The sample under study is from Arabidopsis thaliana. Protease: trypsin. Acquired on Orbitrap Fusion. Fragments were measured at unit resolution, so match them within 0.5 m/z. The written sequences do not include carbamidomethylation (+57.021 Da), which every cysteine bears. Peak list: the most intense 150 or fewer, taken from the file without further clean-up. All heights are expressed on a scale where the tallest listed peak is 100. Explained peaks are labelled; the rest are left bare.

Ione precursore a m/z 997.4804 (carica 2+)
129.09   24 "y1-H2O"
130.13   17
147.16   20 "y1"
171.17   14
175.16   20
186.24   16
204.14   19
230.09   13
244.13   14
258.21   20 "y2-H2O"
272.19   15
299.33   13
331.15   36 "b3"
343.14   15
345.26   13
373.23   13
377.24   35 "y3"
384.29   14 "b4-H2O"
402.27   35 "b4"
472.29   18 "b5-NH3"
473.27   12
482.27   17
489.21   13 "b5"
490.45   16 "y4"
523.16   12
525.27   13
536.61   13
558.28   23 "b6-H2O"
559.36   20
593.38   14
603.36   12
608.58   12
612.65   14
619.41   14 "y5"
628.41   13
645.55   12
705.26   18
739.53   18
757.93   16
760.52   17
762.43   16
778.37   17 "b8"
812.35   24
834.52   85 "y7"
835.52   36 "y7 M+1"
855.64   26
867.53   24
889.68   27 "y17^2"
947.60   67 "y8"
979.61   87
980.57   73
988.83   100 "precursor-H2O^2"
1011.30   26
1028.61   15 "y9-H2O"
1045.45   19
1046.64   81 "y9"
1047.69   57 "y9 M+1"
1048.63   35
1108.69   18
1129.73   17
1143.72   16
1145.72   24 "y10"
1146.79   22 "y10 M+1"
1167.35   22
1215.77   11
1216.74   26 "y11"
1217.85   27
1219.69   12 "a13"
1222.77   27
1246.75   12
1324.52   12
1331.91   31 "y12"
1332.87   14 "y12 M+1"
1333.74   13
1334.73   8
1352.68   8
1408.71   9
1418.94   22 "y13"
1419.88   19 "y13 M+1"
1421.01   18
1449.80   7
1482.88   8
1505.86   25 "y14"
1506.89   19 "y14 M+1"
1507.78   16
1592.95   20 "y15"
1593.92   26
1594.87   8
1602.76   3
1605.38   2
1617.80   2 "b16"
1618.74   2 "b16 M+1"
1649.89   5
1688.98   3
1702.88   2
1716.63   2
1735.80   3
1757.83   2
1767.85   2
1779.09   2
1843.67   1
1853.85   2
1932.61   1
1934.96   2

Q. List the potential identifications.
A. SENASSSDAVVISQEITEK
Confidence: almost certain

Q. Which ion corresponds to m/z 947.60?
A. The ion at m/z 947.60 is y8, corresponding to the last 8 residues (ISQEITEK), charge 1+.

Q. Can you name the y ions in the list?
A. y1, y3, y4, y5, y7, y8, y9, y10, y11, y12, y13, y14, y15 and y17.

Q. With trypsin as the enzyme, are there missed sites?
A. It has none.

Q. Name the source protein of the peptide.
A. Probable disease resistance protein At5g45510 (At5g45510, Q8VZC7), residues 984 to 1002.